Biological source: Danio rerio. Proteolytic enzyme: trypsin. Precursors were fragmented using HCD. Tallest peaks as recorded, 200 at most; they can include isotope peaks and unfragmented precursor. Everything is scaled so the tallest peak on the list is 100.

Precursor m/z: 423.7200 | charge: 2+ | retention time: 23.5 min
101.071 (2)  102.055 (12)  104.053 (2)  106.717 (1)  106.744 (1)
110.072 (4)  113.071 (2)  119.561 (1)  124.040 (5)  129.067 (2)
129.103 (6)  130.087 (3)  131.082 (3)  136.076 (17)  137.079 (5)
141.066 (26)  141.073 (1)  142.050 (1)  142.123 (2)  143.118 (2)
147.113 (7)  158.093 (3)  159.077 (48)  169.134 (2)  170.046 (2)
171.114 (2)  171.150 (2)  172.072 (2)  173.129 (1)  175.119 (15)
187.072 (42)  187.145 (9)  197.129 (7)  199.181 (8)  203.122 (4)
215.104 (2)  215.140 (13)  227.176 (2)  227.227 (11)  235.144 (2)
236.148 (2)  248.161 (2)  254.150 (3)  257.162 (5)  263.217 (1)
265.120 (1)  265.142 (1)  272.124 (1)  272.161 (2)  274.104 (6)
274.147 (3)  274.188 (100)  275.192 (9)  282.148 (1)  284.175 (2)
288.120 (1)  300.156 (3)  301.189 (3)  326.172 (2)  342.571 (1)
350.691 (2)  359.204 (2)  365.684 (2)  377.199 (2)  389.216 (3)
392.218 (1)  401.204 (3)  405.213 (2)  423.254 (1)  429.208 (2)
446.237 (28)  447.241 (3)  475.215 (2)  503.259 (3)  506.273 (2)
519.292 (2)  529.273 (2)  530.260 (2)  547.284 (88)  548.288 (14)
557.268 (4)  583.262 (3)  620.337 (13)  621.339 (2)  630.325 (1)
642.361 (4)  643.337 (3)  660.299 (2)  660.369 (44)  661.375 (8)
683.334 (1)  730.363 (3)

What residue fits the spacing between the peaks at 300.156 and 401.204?
The gap comes to 101.048. The residue that fits is threonine (T), residue mass 101.048.

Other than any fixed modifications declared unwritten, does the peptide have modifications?
No modification to report.

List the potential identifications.
GEITGDVR (prob. 99%)

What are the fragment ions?
175.119 [y1], 274.188 [y2], 389.216 [y3], 446.237 [y4], 547.284 [y5], 274.147 [y5(2+)], 660.369 [y6], 187.072 [b2], 300.156 [b3], 401.204 [b4], 158.093 [y1-NH3], 257.162 [y2-NH3], 429.208 [y4-NH3], 529.273 [y5-H2O], 530.260 [y5-NH3], 265.142 [y5-H2O(2+)], 642.361 [y6-H2O], 643.337 [y6-NH3], 282.148 [b3-H2O], 159.077 [a2], 272.161 [a3], 187.145 [int. IT-CO], 197.129 [int. IT-H2O], 215.104 [int. DV], 215.140 [int. IT], 272.124 [int. GDV], 274.104 [int. TGD], 102.055 [imm. E], 275.192 [y2 M+1], 447.241 [y4 M+1], 548.288 [y5 M+1], 661.375 [y6 M+1]